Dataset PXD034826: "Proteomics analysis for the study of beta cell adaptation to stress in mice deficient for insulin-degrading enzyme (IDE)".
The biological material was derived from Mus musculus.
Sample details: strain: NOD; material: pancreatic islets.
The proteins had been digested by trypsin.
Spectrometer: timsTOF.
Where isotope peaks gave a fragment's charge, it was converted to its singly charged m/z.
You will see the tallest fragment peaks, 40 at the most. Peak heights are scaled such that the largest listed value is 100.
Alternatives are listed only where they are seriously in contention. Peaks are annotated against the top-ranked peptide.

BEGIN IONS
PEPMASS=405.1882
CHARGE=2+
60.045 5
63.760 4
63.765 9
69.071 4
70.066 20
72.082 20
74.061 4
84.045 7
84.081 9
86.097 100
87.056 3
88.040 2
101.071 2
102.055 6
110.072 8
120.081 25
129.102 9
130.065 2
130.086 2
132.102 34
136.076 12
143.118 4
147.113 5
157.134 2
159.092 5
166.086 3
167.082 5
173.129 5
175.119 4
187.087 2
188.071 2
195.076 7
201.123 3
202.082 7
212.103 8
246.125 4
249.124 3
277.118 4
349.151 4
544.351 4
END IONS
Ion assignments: y1 +L = 132.102, b2 +SN = 202.082, b3 +F = 349.151, a1 = 60.045, internal-FE-CO = 249.124, internal-FE = 277.118, imm E-H2O = 84.045, imm L/I = 86.097, imm N = 87.056, imm E = 102.055, imm F = 120.081
Top candidate: SNFEEAL
Probability: 0.80
Observed mass: 808.362 Da